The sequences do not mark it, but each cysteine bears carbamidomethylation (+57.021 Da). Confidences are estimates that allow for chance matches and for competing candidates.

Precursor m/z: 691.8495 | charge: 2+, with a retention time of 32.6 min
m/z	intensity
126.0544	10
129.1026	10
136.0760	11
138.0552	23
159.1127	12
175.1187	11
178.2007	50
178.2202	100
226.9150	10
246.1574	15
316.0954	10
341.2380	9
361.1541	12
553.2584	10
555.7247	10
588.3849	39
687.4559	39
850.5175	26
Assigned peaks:
- 175.1187: y1 +R
- 246.1574: y2 +A
- 588.3849: y5 +TLK
- 687.4559: y6 +V
- 850.5175: y7 +Y
- 136.0760: imm(Y)
Proposed sequence: ESDNSYVTLKAR
Estimated confidence: 90%
Calculated mass: 1381.6838 Da | Error: +0.5 ppm | Intensity explained: 35% | Cleavages seen: 5 of 11 | Source protein: Pentraxin family member (CRP, F7DHQ1) | Location: 32-43 | Neutral mass: 1381.684 Da | Order not fixed by the main ion series: E1-S5, T8-K10

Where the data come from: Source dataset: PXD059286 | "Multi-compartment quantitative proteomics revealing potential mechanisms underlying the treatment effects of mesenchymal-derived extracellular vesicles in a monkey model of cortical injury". The material is from Macaca mulatta. Conditions of this sample: material: depleted plasma; health: cortical injury of primary motor cortex; time: 14 days after injury (before second infusion). Protein cleavage by trypsin. Fragmentation was carried out by HCD, with Orbitrap Fusion Lumos as the instrument.